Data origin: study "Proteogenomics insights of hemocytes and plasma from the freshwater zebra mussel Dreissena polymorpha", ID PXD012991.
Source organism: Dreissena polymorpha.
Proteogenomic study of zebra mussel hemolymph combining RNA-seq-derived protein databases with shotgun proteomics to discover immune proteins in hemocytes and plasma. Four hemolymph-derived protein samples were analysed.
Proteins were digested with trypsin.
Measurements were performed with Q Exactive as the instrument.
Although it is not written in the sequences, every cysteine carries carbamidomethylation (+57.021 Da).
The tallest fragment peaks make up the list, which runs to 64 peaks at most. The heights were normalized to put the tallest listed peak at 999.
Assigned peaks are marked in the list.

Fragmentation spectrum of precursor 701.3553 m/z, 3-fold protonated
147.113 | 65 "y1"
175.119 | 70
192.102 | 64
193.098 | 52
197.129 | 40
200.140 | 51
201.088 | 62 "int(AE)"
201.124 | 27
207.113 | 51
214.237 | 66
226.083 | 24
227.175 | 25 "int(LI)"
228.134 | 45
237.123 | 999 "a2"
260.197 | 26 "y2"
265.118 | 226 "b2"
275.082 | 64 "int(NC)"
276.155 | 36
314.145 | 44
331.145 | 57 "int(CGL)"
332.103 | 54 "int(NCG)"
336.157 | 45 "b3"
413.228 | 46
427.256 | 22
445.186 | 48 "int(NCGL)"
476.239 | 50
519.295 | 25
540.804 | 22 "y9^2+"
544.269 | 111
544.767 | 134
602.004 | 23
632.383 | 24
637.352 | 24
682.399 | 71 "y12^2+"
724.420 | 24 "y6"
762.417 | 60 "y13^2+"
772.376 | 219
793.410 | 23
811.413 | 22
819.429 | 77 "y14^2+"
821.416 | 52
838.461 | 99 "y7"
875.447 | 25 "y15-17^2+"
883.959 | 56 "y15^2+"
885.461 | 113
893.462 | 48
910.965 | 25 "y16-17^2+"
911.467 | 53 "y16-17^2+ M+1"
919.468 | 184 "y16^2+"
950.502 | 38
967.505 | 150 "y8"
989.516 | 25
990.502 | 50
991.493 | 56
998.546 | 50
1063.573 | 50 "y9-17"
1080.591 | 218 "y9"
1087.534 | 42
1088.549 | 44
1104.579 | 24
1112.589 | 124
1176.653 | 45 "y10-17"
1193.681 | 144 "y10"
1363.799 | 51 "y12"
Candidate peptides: {"TYAENCGLIIENGRNHLK": "99%"}
Mods: only the fixed ones | Calculated mass: 2101.0375 Da | Precursor mass error: +3.1 ppm | Matched intensity: 61% | Cleavages seen: 12 of 17 | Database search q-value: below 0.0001 | Observed mass: 2101.044 Da